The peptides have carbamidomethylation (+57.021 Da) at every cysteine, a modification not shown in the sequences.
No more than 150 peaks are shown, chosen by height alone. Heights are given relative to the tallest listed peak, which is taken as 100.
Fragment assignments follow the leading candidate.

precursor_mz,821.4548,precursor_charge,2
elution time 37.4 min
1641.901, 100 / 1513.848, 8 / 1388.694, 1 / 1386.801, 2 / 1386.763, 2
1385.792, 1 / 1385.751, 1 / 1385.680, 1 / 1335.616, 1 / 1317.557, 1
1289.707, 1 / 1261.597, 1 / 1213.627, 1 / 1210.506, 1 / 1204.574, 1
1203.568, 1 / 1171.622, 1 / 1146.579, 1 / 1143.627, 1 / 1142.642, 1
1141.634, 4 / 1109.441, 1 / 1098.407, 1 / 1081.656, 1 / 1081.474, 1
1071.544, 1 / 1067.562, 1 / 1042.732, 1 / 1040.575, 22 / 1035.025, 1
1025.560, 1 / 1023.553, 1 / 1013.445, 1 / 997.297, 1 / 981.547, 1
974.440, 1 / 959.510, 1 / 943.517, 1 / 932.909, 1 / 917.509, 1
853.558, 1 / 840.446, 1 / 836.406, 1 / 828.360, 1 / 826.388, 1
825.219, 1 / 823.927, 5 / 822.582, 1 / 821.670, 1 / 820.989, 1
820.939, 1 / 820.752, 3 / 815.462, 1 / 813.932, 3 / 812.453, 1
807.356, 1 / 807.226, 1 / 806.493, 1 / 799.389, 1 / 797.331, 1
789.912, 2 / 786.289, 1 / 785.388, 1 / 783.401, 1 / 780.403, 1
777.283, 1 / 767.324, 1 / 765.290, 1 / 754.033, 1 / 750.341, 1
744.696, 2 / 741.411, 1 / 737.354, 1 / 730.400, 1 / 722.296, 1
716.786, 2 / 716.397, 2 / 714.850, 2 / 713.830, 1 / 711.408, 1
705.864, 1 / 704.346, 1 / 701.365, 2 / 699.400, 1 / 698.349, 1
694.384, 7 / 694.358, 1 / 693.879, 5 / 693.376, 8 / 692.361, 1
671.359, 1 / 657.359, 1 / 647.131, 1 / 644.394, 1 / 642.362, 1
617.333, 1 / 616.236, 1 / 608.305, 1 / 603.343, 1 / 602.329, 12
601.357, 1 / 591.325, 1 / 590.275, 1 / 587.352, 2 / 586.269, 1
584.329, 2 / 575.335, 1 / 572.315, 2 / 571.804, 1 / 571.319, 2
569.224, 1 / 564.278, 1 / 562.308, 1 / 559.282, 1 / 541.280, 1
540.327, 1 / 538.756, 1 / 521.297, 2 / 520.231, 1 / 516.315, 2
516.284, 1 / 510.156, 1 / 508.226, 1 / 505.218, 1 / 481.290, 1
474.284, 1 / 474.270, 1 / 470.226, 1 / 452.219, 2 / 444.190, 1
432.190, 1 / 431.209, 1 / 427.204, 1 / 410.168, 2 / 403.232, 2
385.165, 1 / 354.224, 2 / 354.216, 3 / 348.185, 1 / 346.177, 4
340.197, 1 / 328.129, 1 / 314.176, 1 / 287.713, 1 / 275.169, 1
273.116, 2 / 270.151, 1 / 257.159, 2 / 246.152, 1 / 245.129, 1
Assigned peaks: 257.16 -> b3+; 273.12 -> y2-NH3+; 346.18 -> int. PFT; 354.22 -> b4+; 403.23 -> y3+; 474.27 -> int. KPFT; 516.32 -> y4+; 562.31 -> y10-H2O++; 571.32 -> y10++; 584.33 -> b6-H2O+; 587.35 -> y5+; 602.33 -> b6+; 693.38 -> y12++; 693.88 -> y12++ isotope; 694.38 -> y12++ 2nd isotope; 716.40 -> y6+; 812.45 -> precursor-H2O++; 815.46 -> y7+; 943.52 -> y8+; 1023.55 -> y9-NH3+; 1040.58 -> y9+; 1141.63 -> y10+; 1142.64 -> y10+ isotope; 1385.75 -> y12+; 1513.85 -> y13+; 1641.90 -> precursor+
Candidate peptides:
1) AGKPFTPQVEALLDR - confident, 99%
Precursor error: +3.9 ppm
Matched intensity: 59%
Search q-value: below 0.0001
Source protein: NTF2 superfamily protein (CCNA_03898, A0A0H3ICS7)
Residues: 125-139
Species: Caulobacter vibrioides
Measured neutral mass: 1640.895 Da

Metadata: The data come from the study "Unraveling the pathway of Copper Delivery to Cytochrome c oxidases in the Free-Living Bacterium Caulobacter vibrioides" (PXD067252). Organism(s): Caulobacter vibrioides NA1000. The sample: strain: NA1000; material: whole cells. The protease used was trypsin. Acquired on timsTOF Pro.